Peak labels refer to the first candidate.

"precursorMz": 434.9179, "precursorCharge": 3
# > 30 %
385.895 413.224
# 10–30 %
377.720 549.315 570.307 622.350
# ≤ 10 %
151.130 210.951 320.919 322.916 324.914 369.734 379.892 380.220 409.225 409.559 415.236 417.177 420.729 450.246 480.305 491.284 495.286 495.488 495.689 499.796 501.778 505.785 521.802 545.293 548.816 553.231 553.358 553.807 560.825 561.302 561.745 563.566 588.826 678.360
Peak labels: y3 +QRF at 450.25, y4 +V at 549.32, y5 +E at 678.36, b6++ at 377.72, b8++ +VQ at 491.28, b4-NH3 at 480.31, b9-NH3++ at 560.83
Call: RRIAQEVQRF
Confidence: 0.90
Lower-ranked matches: nothing close
Theoretical neutral mass: 1301.7317 Da; Precursor error: +0.2 ppm; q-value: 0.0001

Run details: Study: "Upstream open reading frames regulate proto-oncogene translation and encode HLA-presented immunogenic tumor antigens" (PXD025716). organism=Homo sapiens. Sample conditions: material: CD34-enriched hematopoietic progenitor cells from mobilized blood; clinical group: benign (no hematological malignancy); extract: HLA class I peptides (W6/32 immunoaffinity); method: nano-LC-MS/MS, Orbitrap Fusion Lumos, CID, positive. No protease was added before measurement. The technique used to fragment the peptides was CID.